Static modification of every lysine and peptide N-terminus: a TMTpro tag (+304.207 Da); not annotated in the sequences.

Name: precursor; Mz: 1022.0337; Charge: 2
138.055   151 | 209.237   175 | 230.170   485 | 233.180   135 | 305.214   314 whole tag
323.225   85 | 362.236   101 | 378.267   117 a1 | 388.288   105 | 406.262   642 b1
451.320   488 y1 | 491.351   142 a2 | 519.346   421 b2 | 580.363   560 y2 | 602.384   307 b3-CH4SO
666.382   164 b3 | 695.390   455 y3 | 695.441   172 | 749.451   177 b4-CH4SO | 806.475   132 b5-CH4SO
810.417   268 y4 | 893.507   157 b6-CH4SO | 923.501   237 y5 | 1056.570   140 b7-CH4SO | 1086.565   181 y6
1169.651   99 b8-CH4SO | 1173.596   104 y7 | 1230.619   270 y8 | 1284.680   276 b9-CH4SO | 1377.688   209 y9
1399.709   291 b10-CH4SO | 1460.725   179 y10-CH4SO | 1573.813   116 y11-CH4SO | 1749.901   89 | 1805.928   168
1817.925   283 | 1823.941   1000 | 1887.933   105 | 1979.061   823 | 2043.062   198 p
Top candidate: TLM[+15.9949]FGSYLDDEK - very high, 99%
Mods: oxidation on M3; Theoretical neutral mass: 2042.0527 Da; Precursor error: +0.1 ppm; Explained intensity: 63%; Bonds covered: 11 of 11; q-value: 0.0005; Neutral mass: 2042.053 Da; Stretches of unproven order: none

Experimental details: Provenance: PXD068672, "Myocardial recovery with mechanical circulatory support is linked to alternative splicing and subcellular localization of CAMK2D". The sample was prepared from Homo sapiens. SP3 digestion with Lys-C/trypsin, serial TiO2 then Fe-NTA phosphopeptide enrichment, TMTpro labelling, high-pH reversed-phase fractionation into 12 fractions, nanoLC C18 on Q Exactive HF-X, MS2 by HCD. Sample conditions: material: left ventricular myocardium. The proteins had been digested by trypsin. The instrument used was Q Exactive HF-X. The software merged each recognised isotope cluster into one peak at charge 1.